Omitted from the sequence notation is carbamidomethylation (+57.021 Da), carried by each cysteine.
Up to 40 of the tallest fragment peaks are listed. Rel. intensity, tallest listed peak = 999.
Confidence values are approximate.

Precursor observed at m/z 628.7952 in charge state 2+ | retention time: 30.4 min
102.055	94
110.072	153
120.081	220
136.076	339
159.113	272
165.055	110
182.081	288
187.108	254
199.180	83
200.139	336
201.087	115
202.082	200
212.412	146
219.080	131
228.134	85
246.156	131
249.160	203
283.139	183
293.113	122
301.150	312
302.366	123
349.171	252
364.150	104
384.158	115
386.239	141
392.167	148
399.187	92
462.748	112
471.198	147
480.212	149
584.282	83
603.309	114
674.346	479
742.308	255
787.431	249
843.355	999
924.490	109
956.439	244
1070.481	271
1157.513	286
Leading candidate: VSNITDFMSDK
Reliability: 99%
Modifications: none
Calculated mass: 1255.5755 Da
Mass error: +0.3 ppm
Cleavages seen: 7 of 10
From protein: Outer membrane lipid asymmetry maintenance protein MlaD (mlaD, A0A2S6F1U2)
Peak assignments:
| m/z | ion |
|---|---|
| 120.081 | imm F |
| 159.113 | a2 |
| 187.108 | b2 |
| 200.139 | NI-28 internal |
| 202.082 | SN internal |
| 219.080 | MS internal |
| 228.134 | NI internal |
| 283.139 | b3-18 |
| 301.150 | b3 |
| 349.171 | y3 |
| 364.150 | TDF internal |
| 480.212 | y4 |
| 742.308 | y6 |
| 843.355 | y7 |
| 956.439 | y8 |
| 1070.481 | y9 |
| 1157.513 | y10 |

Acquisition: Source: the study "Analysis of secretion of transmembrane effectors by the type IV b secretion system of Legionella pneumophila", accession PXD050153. The analysed material came from Legionella pneumophila. Digest: trypsin. The fragmentation method was HCD, and the measurements were made on Q Exactive.